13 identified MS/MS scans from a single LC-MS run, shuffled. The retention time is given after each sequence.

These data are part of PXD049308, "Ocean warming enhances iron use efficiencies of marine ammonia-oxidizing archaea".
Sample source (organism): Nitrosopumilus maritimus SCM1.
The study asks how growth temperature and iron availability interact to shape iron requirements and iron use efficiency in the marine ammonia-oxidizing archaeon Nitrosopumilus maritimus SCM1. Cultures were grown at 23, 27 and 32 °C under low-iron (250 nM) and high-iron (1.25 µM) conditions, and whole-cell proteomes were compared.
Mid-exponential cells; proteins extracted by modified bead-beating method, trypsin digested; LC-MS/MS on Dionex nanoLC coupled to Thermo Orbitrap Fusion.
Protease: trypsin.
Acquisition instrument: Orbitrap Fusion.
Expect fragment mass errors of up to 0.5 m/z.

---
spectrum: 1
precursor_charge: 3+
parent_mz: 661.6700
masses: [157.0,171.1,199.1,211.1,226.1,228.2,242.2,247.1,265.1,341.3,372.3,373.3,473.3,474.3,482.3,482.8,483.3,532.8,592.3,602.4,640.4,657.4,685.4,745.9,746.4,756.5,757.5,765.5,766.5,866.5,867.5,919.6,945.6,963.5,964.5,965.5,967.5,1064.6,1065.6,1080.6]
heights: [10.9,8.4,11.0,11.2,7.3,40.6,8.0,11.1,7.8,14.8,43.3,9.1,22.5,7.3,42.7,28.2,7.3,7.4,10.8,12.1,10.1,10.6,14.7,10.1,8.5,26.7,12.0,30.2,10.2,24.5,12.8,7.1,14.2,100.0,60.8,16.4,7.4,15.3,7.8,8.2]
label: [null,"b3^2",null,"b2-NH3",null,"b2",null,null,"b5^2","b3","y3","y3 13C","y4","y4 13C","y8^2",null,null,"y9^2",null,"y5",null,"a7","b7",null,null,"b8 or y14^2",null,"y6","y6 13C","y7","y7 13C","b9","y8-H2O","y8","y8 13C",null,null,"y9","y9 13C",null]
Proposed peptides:
  VQLMGGVAYTPTYETPQK 99%
RT: 28.1 min

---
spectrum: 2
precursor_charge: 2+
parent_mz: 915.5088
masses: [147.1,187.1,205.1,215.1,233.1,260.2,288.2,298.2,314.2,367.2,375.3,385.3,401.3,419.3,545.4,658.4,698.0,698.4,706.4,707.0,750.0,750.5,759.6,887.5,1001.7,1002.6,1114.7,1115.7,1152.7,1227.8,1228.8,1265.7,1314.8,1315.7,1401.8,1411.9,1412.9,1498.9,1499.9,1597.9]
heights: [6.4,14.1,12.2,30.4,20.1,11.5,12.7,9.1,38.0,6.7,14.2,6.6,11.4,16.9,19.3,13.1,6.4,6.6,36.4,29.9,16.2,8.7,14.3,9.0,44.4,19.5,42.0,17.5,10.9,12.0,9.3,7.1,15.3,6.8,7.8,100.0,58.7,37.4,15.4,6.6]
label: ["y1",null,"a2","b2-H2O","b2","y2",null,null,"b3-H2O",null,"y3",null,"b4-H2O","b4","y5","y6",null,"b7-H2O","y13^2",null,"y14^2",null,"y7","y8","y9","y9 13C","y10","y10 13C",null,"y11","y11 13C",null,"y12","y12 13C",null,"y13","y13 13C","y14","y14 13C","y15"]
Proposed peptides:
  MTVSPSLINQTLGLDLK 99%
RT: 46.1 min

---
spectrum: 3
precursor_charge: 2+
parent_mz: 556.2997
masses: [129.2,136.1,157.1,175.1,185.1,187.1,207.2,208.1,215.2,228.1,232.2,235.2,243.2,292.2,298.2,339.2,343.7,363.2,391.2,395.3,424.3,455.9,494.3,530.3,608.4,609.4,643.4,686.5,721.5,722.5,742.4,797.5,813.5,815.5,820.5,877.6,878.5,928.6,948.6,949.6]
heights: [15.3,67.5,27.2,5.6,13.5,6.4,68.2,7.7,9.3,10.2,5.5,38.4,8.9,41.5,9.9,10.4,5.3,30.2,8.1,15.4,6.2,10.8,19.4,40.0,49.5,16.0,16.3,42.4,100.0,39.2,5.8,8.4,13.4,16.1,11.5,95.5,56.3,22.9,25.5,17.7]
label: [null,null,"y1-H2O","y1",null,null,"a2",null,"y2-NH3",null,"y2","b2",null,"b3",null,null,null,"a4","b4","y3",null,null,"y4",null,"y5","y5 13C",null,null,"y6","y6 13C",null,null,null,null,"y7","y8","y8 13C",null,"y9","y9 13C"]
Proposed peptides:
  YAGVINVYGR 99%
RT: 20.8 min

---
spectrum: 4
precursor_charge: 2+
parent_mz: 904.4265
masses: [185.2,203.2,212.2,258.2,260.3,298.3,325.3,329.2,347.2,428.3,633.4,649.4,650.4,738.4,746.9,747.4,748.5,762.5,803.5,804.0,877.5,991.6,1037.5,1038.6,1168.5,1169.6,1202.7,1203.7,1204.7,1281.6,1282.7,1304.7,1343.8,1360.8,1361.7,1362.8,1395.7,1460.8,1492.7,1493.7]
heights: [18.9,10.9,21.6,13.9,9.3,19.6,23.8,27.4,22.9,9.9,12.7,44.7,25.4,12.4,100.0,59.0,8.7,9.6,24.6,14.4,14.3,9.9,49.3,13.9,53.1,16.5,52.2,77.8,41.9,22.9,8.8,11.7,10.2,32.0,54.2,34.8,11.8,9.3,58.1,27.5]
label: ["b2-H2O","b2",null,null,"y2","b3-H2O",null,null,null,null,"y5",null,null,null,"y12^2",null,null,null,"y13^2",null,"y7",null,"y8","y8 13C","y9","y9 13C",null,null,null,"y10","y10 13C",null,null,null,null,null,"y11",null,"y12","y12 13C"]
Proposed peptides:
  TTLPNLMC(cam)EDNC(cam)VLK 99%
RT: 33.4 min

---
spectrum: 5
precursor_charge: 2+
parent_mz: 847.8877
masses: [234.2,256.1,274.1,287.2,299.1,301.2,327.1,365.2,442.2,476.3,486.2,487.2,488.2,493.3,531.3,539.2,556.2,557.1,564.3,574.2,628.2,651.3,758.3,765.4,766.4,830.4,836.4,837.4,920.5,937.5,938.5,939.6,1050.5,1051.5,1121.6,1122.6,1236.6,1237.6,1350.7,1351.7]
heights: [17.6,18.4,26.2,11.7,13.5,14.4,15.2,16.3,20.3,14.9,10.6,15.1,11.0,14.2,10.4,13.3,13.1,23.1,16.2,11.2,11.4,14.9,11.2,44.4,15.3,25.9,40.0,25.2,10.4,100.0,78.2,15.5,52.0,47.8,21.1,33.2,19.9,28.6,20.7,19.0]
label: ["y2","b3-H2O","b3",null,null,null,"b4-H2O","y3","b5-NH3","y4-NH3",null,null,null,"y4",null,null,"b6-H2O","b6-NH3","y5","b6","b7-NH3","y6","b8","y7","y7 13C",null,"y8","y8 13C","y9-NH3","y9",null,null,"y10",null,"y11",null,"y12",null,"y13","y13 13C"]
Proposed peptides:
  GDTANDALTANSAQMSK 99%
RT: 11.0 min

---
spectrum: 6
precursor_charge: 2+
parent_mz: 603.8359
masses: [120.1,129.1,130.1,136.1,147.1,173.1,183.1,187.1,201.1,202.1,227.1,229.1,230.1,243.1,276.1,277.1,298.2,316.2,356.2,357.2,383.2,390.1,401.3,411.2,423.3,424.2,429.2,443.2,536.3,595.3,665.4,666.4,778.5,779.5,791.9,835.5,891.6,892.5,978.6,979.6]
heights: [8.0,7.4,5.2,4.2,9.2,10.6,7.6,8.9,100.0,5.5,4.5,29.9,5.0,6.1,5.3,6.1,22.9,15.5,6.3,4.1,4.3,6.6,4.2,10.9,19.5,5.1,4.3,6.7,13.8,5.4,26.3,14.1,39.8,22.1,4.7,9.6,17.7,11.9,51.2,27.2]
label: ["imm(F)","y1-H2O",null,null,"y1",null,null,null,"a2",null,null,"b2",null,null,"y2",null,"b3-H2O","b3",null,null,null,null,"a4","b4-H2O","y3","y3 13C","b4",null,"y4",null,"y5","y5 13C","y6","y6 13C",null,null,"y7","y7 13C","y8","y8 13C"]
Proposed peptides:
  DLSLIEIFEK 99%
RT: 51.4 min

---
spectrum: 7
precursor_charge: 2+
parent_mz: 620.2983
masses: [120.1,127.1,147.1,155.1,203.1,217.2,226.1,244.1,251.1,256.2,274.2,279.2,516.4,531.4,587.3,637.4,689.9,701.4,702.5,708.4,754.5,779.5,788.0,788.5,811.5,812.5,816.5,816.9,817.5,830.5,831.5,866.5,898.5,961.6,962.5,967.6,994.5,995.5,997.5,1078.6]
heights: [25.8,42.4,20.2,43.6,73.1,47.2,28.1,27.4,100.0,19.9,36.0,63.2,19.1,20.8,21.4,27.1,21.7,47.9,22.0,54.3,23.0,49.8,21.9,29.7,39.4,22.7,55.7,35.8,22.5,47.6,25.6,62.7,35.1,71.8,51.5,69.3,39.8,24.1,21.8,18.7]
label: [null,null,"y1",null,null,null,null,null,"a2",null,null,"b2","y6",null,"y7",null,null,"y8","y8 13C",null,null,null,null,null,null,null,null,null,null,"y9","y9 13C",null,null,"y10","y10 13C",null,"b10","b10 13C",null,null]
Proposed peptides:
  FMMENAGAAAVK 99%
RT: 18.4 min

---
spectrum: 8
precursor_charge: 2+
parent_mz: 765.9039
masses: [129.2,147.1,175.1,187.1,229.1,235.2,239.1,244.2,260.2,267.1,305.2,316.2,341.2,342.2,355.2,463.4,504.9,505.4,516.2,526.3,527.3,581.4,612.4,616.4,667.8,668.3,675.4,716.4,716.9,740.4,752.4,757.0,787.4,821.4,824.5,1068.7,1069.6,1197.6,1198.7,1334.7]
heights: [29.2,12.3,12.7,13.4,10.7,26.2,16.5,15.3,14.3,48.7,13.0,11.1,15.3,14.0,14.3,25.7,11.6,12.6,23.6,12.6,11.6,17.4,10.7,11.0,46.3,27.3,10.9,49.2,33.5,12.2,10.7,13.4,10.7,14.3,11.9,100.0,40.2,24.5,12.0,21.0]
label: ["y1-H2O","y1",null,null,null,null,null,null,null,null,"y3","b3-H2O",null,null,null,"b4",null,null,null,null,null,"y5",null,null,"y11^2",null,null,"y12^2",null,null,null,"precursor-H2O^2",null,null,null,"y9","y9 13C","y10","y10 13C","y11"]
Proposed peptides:
  VPHEPQYVYIGTK 99%
RT: 17.3 min

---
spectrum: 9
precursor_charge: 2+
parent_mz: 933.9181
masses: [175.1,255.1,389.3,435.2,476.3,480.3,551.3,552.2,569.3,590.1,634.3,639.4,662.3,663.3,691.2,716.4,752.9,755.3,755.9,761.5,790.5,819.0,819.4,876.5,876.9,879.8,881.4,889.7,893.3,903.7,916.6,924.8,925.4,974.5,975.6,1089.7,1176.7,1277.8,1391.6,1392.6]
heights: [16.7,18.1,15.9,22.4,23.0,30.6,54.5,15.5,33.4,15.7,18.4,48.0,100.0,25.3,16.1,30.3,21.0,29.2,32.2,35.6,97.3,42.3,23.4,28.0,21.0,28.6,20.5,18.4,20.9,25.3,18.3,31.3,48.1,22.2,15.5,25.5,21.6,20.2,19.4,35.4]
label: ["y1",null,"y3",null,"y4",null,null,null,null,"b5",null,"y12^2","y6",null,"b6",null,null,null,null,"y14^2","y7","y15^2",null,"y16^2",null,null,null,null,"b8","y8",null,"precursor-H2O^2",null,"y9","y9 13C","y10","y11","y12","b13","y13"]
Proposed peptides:
  DDDEDTSDALKGESTIR 99%
RT: 13.7 min

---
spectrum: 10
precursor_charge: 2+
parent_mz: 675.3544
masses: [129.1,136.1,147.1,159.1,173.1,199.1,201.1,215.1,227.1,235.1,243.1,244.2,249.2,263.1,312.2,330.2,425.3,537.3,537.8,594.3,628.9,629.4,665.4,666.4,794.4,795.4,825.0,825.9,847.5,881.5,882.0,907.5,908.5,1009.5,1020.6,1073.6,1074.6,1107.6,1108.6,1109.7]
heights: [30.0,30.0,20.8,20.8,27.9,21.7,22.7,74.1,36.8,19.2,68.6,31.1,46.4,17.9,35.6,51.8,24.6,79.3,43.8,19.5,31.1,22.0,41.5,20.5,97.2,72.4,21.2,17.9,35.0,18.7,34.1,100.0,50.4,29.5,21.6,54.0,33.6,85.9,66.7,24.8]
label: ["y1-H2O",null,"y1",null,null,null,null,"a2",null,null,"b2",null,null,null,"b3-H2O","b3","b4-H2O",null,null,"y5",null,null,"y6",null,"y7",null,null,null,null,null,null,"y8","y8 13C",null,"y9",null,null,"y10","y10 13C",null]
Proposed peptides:
  LESLLEAC(cam)SSLK 99%
RT: 29.1 min

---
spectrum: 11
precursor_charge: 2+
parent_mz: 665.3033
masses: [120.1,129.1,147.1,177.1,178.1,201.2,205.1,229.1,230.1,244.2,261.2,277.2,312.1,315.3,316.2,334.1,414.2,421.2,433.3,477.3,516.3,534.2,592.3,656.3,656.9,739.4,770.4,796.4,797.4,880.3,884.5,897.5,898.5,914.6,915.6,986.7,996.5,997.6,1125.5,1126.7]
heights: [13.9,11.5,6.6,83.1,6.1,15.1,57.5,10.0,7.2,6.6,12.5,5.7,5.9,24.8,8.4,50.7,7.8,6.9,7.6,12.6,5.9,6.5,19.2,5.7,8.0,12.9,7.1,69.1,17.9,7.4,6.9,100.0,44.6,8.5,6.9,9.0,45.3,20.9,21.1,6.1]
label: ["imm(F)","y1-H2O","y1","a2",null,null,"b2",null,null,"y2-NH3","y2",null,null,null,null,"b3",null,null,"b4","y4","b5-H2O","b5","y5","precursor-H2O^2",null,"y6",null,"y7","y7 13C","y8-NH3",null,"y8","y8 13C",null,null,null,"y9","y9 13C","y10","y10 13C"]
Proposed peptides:
  GFEVTGFDSENK 99%
RT: 23.2 min

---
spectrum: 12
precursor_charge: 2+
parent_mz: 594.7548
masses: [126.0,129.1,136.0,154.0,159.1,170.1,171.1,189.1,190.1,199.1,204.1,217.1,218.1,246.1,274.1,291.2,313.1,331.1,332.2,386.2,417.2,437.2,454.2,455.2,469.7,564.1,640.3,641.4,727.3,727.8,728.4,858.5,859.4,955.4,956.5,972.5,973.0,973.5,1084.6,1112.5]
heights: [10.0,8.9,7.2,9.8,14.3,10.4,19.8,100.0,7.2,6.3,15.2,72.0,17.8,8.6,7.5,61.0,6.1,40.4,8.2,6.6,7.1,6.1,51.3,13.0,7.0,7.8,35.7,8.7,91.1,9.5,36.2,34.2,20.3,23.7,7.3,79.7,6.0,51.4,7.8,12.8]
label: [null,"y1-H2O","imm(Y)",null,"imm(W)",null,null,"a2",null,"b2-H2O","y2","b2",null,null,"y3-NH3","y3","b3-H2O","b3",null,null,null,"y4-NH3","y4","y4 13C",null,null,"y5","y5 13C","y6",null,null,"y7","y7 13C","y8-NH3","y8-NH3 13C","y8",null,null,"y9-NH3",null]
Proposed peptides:
  SENMSWYSGK 99%
RT: 16.7 min

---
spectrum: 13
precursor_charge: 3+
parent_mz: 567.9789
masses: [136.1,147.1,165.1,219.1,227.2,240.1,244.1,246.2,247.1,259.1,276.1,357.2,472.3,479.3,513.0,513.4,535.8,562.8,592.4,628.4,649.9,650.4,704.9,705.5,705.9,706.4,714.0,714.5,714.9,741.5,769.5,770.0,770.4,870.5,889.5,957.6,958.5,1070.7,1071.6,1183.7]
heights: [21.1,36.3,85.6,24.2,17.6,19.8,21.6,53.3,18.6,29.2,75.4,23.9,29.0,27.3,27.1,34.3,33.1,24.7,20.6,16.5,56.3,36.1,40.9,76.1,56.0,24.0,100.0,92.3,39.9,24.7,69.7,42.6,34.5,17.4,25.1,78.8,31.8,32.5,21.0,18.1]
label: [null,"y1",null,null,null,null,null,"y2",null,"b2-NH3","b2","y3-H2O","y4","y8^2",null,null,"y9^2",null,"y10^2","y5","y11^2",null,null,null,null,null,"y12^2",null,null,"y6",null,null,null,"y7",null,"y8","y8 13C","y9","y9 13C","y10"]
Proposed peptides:
  FQQDLLSELRPEVK 99%
RT: 33.5 min